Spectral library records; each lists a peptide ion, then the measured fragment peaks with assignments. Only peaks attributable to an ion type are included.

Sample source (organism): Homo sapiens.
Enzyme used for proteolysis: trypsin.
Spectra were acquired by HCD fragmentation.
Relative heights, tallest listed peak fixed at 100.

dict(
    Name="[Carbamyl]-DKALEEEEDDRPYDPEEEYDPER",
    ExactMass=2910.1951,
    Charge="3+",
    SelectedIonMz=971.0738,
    mass_to_charge=np.array([401.21, 1163.49, 358.17, 1278.51, 341.15, 270.11, 287.13, 1277.53, 1156.46, 905.88, 1091.94, 848.37, 905.38, 847.86, 582.24, 227.10, 937.39, 679.30, 1211.97, 454.23, 808.35, 471.26, 1027.42, 532.25, 1147.46, 1269.01, 1304.53, 243.13]),
    I=np.array([100, 82, 60, 48, 39, 37, 32, 27, 21, 19, 15, 14, 10, 10, 10, 8, 8, 8, 7, 7, 7, 6, 6, 6, 6, 5, 5, 3]),
    label=["y3+", "y9+", "b3+", "y10+", "b3-NH3+", "b2-NH3+", "b2+", "y20++", "y18++", "y14++ isotope", "y17++", "y13++ isotope", "y14++", "y13++", "y9++", "PE internal", "y7+", "y5+", "y19-H2O++", "b4-NH3+", "y6+", "b4+", "y16++", "DRPY internal", "y18-H2O++", "y20-NH3++", "b21++", "LE internal"]
)
Probability correct: 0.95
Next best: DK[Carbamyl]ALEEEEDDRPYDPEEEYDPER - 0.05

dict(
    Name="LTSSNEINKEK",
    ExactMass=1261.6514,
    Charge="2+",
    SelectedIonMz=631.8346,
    mass_to_charge=np.array([1048.53, 187.14, 524.77, 575.29, 215.14, 961.50, 518.30, 874.46, 197.13, 129.10, 622.83, 1149.58, 760.42, 284.16, 147.11, 481.25, 276.15, 1031.49, 404.25, 130.09, 515.76, 243.14, 258.14, 566.28, 418.16, 244.09, 1098.54, 857.43, 516.25, 1030.52, 1132.54, 437.73, 189.09, 501.26, 175.07]),
    I=np.array([100, 71, 51, 48, 47, 33, 32, 24, 22, 22, 20, 18, 17, 17, 15, 14, 13, 12, 12, 12, 10, 9, 9, 5, 4, 4, 4, 4, 4, 4, 3, 3, 3, 3, 3]),
    label=["y9+", "a2+", "y9++", "y10++", "b2+", "y8+", "y4+", "y7+", "b2-H2O+", "y1-H2O+", "prec-H2O++", "y10+", "y6+", "b3-H2O+", "y1+", "y8++", "y2+", "y9-NH3+", "y3+", "y1-NH3+", "y9-H2O++", "NK internal", "y2-H2O+", "y10-H2O++", "SSNE internal", "NE internal", "b10-H2O+", "y7-NH3+", "y9-NH3++", "y9-H2O+", "y10-NH3+", "y7++", "TS internal", "y4-NH3+", "SS internal"]
)
Probability correct: 0.99

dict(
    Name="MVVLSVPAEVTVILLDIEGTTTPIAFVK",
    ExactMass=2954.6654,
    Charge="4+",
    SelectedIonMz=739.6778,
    mass_to_charge=np.array([674.43, 203.12, 231.12, 330.19, 298.14, 201.12, 282.18, 611.36, 342.20, 1034.59, 397.21, 775.48, 464.29, 199.18, 512.29, 876.52, 227.18, 429.25, 393.25, 1016.58, 229.12, 169.10, 629.37, 246.18, 455.29, 213.16, 185.17, 183.15, 530.30, 1145.63, 977.57, 443.27, 1163.64, 147.11, 183.11, 337.72, 243.14, 129.10, 130.09, 173.13, 211.14, 427.29, 141.10]),
    I=np.array([100, 92, 81, 55, 49, 40, 40, 36, 34, 34, 34, 31, 30, 24, 23, 22, 22, 21, 21, 20, 20, 19, 18, 16, 16, 15, 15, 14, 14, 14, 14, 14, 14, 13, 13, 12, 11, 11, 11, 10, 10, 9, 9]),
    label=["y6+", "a2+", "b2+", "b3+", "PAE internal", "LS internal", "PIA internal", "b6-H2O+", "LLD internal", "y10+", "VPAE internal", "y7+", "y4+", "IL-CO internal", "b5-H2O+", "y8+", "IL internal", "PIAF internal", "y3+", "y10-H2O+", "EV internal", "PA internal", "b6+", "y2+", "ILLD internal", "VL internal", "VL-CO internal", "PI-CO internal", "b5+", "y11-H2O+", "y9+", "b4+", "y11+", "y1+", "LS-H2O internal", "y6++", "IE internal", "y1-H2O+", "y1-NH3+", "LS-CO internal", "PI internal", "TVIL internal", "PA-CO internal"]
)
Probability correct: 0.99